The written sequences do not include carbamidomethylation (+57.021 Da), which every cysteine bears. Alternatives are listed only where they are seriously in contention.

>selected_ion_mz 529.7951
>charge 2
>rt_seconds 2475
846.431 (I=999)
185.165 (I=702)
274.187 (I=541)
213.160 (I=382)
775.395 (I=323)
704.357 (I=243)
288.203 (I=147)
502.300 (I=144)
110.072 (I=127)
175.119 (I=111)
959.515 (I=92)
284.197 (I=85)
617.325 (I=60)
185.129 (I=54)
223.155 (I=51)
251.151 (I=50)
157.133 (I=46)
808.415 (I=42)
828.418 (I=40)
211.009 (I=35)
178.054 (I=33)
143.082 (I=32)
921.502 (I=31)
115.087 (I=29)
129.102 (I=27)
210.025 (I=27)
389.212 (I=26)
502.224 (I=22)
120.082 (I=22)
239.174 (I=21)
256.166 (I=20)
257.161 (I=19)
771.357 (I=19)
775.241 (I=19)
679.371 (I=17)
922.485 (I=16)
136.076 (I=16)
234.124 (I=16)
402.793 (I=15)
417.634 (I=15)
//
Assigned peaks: 115.087 is internal AA-CO, 143.082 is internal AA, 157.133 is internal LA-CO, 175.119 is y1, 185.129 is internal LA, 185.165 is a2, 213.160 is b2, 256.166 is internal LAA, 257.161 is y2-NH3, 274.187 is y2, 284.197 is b3, 389.212 is y3, 502.300 is y4, 617.325 is y5, 704.357 is y6, 775.395 is y7, 828.418 is y8-H2O, 846.431 is y8, 959.515 is y9
Call: VLAASDLDVR
How sure: almost certain
PTMs: none
Formula: C45H79N13O16
Theoretical neutral mass: 1057.5768 Da
Mass error: -1.1 ppm
Share of listed intensity explained: 84%
Bonds covered: 9 of 9
Observed mass: 1057.576 Da
Stretches of unproven order: none

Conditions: The protease used was trypsin. Recorded with HCD fragmentation (instrument: Q Exactive).